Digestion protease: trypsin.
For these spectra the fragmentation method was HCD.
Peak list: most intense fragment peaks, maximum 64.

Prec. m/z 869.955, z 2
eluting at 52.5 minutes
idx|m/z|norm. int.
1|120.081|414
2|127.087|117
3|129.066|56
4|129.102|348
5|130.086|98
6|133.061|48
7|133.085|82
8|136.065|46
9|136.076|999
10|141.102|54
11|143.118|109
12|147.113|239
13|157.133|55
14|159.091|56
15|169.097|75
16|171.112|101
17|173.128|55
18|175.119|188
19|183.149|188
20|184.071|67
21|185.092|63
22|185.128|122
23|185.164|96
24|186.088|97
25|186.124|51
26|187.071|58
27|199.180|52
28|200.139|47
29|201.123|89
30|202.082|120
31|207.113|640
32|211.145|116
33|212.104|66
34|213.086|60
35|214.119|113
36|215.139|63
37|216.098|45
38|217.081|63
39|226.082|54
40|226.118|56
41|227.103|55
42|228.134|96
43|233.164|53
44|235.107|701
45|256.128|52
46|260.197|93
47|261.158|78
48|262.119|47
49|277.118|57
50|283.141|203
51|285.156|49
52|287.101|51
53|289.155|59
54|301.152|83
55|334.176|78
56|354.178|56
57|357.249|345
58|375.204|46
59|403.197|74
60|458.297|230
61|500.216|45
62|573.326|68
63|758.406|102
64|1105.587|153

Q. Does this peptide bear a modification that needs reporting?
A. None to report.

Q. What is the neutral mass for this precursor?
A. 1737.895 Da = 2 × (m/z − 1.00728).

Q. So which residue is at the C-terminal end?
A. K = lysine.

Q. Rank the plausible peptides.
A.
1) YAVNSVSFINADTPLK	99%

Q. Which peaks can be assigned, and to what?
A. 147.113 [y1] | 260.197 [y2] | 357.249 [y3] | 458.297 [y4] | 573.326 [y5] | 758.406 [y7] | 1105.587 [y10] | 235.107 [b2] | 334.176 [b3] | 129.102 [y1-H2O] | 130.086 [y1-NH3] | 207.113 [a2] | 143.118 [AV-CO internal] | 171.112 [AV internal] | 183.149 [PL-CO internal] | 184.071 [NS-H2O internal] | 186.088 [NA internal] | 186.124 [VN-CO internal] | 187.071 [AD internal] | 200.139 [IN-CO internal] | 202.082 [NS internal] | 211.145 [PL internal] | 214.119 [VN internal] | 217.081 [DT internal] | 228.134 [IN internal] | 233.164 [FI-CO internal] | 261.158 [FI internal] | 283.141 [VNS-H2O internal] | 285.156 [AVN internal] | 301.152 [VNS internal] | 375.204 [FIN internal] | 120.081 [F immonium] | 136.076 [Y immonium]

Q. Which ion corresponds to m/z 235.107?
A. The peak at m/z 235.107 belongs to b2, i.e. the first 2 residues (YA), charge 1+.

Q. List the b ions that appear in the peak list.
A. b2 and b3.